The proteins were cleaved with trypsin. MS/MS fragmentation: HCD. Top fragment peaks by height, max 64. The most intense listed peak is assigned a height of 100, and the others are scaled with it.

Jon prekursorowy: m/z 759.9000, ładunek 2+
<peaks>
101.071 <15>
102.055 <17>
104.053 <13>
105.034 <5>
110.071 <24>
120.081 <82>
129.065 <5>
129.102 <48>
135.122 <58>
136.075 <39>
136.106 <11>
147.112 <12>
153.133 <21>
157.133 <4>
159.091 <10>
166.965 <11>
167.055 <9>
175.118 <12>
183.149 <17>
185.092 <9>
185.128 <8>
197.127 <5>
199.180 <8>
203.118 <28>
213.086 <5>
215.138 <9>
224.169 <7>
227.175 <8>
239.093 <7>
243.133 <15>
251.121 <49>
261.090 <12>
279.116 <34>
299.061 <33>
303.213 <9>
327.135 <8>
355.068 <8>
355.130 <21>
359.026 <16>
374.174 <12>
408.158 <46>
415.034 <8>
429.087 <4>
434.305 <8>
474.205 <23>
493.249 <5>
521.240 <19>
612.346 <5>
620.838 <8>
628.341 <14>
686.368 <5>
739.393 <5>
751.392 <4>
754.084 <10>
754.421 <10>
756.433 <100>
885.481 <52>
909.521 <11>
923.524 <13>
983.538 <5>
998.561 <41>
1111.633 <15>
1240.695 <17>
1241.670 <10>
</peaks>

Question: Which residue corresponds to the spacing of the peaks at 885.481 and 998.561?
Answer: The distance between the peaks is 113.080, which fits the residue mass of leucine or isoleucine (L/I), 113.084.

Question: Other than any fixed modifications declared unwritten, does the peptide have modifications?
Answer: No modification to report.

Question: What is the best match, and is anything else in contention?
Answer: FMELLEPLNERK
Confidence: 99%

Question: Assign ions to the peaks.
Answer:
Imm-E 102.055
Imm-M 104.053
Imm-F 120.081
y1-H2O 129.102
y1 147.112
LL-CO internal 199.180
EL-CO internal 215.138
LL internal 227.175
EL internal 243.133
a2 251.121
ME internal 261.090
b2 279.116
y2 303.213
MEL internal 374.174
b3 408.158
a4 493.249
b4 521.240
y11(2+) 686.368
p-NH3(2+) 751.392
y6 756.433
y7 885.481
y8 998.561
y9 1111.633
y10 1240.695

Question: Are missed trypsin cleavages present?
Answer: Missed cleavage count: 1; located after R11.

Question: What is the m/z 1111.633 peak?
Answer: The peak at m/z 1111.633 is y9: the last 9 residues (LLEPLNERK), charge 1+.

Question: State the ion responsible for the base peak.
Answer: That's y6 at m/z 756.433, in other words the last 6 residues (PLNERK), charge 1+.

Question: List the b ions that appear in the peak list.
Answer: b2, b3 and b4.